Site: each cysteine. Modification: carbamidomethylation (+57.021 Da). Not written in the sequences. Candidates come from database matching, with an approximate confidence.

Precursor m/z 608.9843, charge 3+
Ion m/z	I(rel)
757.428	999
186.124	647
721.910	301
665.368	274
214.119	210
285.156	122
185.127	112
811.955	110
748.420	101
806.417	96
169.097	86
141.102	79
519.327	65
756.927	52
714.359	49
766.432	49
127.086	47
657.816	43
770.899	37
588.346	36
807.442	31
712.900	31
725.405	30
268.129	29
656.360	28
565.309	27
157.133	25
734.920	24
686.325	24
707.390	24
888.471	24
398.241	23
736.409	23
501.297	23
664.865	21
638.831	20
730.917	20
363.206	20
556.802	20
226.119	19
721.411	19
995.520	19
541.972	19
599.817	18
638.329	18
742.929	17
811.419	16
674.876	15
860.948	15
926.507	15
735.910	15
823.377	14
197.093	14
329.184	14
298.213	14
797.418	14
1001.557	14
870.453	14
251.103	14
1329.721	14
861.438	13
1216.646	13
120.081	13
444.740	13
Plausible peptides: {"NVALLSQLYHS[Phospho]PAR[Label:13C(6)15N(4)]R[Label:13C(6)15N(4)]": 0.99}
Modifications: phosphorylation on S11, a heavy SILAC label on R14 and a heavy SILAC label on R15 | Calculated mass: 1823.9311 Da | Share of listed intensity explained: 79% | From protein: ELAV-like protein 1 (ELAVL1, Q15717) | Taxon: Homo sapiens | Neutral mass: 1823.931 Da | Residues whose order the peaks leave open: N1-V2, S6-Y9, P12-R14
Fragment ions: 185.127 is y1; 519.327 is y4; 686.325 is y5; 823.377 is y6; 657.816 is y10²⁺; 714.359 is y11²⁺; 770.899 is y12²⁺; 806.417 is y13²⁺; 214.119 is b2; 285.156 is b3; 398.241 is b4; 588.346 is y5-H3PO4; 725.405 is y6-H3PO4; 363.206 is y6-H3PO4²⁺; 888.471 is y7-H3PO4; 444.740 is y7-H3PO4²⁺; 1001.557 is y8-H3PO4; 565.309 is y9-H3PO4²⁺; 1216.646 is y10-H3PO4; 1329.721 is y11-H3PO4; 665.368 is y11-H3PO4²⁺; 721.910 is y12-H3PO4²⁺; 757.428 is y13-H3PO4²⁺; 797.418 is y13-H2O²⁺; 197.093 is b2-NH3; 268.129 is b3-NH3; 186.124 is a2; 141.102 is int(PA-CO); 169.097 is int(PA); 298.213 is int(ALL); 329.184 is int(LSQ)

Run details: The sample was obtained from Homo sapiens. The instrument used was Orbitrap Fusion.